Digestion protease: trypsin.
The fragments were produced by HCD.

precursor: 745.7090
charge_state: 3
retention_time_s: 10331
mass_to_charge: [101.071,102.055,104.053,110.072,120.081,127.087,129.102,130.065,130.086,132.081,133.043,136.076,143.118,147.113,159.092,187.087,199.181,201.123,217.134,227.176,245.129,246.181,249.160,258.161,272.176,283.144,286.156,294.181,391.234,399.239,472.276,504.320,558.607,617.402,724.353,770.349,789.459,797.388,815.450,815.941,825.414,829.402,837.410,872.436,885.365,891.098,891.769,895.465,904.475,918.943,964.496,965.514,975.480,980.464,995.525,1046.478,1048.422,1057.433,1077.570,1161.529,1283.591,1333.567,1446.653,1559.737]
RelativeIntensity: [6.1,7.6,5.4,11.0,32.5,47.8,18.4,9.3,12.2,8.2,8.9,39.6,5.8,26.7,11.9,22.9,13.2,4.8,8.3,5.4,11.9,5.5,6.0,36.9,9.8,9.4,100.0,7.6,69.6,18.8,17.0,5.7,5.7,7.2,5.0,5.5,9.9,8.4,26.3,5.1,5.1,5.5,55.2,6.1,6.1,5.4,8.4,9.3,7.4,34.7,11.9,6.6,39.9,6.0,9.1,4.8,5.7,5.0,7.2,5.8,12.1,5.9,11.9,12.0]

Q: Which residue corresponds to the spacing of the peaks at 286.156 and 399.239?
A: A residue mass of 113.084, that of leucine or isoleucine (L/I), matches the observed gap of 113.083.

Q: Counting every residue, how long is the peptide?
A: 19 residues in total.

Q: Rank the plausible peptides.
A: VWIYPEGTRNDN[Deamidated]GDLLPFK
Probability correct: 98%
Close rivals: n/a

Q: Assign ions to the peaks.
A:
102.055 → immonium E
120.081 → immonium F
129.102 → y1-H2O
130.086 → y1-NH3
136.076 → immonium Y
147.113 → y1
159.092 → immonium W
199.181 → int(LL-CO)
217.134 → int(PF-CO)
227.176 → int(LL)
245.129 → int(PF)
258.161 → a2
286.156 → b2
294.181 → y2
391.234 → y3
399.239 → b3
504.320 → y4
617.402 → y5
837.410 → y15++
904.475 → y8
918.943 → y16++
975.480 → y17++
1446.653 → b12
1559.737 → y14-NH3

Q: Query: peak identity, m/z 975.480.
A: At m/z 975.480: y17++, corresponding to the last 17 residues (IYPEGTRNDNGDLLPFK), charge 2+.

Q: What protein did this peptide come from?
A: 1-acyl-sn-glycerol-3-phosphate acyltransferase beta (AGPAT2, O15120), residues 167 to 185.

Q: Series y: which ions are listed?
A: y1, y2, y3, y4, y5, y8, y15, y16 and y17.